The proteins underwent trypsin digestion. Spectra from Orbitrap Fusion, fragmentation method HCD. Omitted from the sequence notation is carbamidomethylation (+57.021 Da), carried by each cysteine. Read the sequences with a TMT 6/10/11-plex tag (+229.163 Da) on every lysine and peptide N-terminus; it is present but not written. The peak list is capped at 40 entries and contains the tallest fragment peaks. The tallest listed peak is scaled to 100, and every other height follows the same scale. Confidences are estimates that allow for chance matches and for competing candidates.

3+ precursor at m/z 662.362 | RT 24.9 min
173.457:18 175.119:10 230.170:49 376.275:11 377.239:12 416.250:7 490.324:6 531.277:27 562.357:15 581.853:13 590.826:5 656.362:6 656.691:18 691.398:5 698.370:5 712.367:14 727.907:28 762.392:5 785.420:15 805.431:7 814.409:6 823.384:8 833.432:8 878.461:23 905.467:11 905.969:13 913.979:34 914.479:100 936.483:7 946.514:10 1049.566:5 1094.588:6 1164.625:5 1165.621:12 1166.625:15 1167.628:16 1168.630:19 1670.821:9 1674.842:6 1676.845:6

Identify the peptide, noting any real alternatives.
WDYEKNEWK
Confidence in the match: very high

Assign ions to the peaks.
intact tag 230.17
y7++ 727.91
b2 531.28
precursor-NH3+++ 656.69
y2 562.36
y8++ 785.42
b7++ 712.37
y5++ 581.85
y1 376.28
b4 823.38
b1 416.25
precursor-H2O+++ 656.36
b5++ 590.83
y3 691.40
Likely co-fragmented peptide: FIAGTGCLVR (2+, m/z 661.87): y1 175.12, b2 490.32, y7 762.39, y8 833.43, b7 936.48, y9 946.51, b8 1049.57